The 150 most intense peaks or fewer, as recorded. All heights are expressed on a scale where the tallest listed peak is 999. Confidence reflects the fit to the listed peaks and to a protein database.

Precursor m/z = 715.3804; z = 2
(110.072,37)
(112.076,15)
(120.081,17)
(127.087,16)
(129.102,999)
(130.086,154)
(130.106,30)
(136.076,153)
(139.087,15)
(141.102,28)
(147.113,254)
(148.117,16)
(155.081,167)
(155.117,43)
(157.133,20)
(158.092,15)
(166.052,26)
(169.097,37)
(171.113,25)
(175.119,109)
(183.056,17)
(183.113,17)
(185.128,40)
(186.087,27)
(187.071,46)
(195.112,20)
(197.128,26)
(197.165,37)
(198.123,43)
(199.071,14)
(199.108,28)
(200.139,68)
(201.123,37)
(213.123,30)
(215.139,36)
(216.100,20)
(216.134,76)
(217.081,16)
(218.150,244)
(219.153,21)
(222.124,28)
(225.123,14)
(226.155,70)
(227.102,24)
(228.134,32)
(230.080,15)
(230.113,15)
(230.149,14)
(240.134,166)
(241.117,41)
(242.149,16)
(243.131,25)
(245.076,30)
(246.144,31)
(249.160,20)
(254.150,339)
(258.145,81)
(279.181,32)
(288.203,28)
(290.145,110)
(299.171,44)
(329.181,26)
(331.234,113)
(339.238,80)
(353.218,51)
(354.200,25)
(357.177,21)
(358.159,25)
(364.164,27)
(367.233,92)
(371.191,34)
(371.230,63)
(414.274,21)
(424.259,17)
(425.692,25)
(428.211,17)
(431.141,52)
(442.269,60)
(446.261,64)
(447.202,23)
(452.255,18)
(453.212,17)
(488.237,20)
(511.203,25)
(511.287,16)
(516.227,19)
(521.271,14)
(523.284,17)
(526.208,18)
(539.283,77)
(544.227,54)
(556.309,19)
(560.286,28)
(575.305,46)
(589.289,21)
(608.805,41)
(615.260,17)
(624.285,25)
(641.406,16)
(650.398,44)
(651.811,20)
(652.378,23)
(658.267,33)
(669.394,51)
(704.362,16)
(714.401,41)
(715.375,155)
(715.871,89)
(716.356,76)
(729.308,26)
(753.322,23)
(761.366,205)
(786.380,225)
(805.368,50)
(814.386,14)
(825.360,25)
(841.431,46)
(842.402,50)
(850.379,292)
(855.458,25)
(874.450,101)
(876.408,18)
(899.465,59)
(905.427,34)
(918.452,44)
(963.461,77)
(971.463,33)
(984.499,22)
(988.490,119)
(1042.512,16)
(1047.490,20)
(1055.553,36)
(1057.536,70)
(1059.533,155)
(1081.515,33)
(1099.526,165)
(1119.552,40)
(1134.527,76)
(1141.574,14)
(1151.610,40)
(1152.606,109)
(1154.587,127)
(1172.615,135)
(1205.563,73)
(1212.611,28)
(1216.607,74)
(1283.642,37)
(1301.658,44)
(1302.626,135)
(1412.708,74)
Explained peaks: 129.10 -> y1-H2O | 130.09 -> y1-NH3 | 130.11 -> y1-H2O M+1 | 147.11 -> y1 | 148.12 -> y1 M+1 | 200.14 -> y2-H2O | 201.12 -> y2-NH3 | 218.15 -> y2 | 219.15 -> y2 M+1 | 230.15 -> a2 | 240.13 -> b2-H2O | 241.12 -> b2-NH3 | 258.15 -> b2 | 299.17 -> LAN internal | 331.23 -> y3 | 353.22 -> b3-H2O | 354.20 -> b3-NH3 | 358.16 -> EDI internal | 371.23 -> b3 | 414.27 -> a4 | 424.26 -> b4-H2O | 428.21 -> ELAN internal | 431.14 -> GEED internal | 442.27 -> b4 | 446.26 -> y4 | 539.28 -> b5-NH3 | 556.31 -> b5 | 575.31 -> y5 | 669.39 -> b6 | 715.38 -> precursor^2 | 715.87 -> precursor^2 M+1 | 761.37 -> y7 | 855.46 -> b8 | 874.45 -> y8 | 971.46 -> y9-NH3 | 984.50 -> b9 | 988.49 -> y9 | 1042.51 -> y10-NH3 | 1059.53 -> y10 | 1081.52 -> b10-H2O | 1099.53 -> b10 | 1172.62 -> y11 | 1212.61 -> b11 | 1283.64 -> b12 | 1301.66 -> y12
Top hit: KELANLGEEDIAK (0.99)
Monoisotopic mass: 1428.7460 Da | Precursor mass error: +0.2 ppm | Intensity explained: 47% | Neutral mass: 1428.746 Da | Residues the ladder does not order: G7-E8

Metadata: Organisms in this study: Spodoptera frugiperda and Trichoplusia ni. Experimental condition: strain: Sf21; material: cells; extract: tryptic peptides, high pH reversed-phase prefractionated; method: MaxQuant Andromeda peak list, HCD FTMS. The proteins were cleaved with trypsin. Charge deconvolution was applied to those fragments whose charge was readable.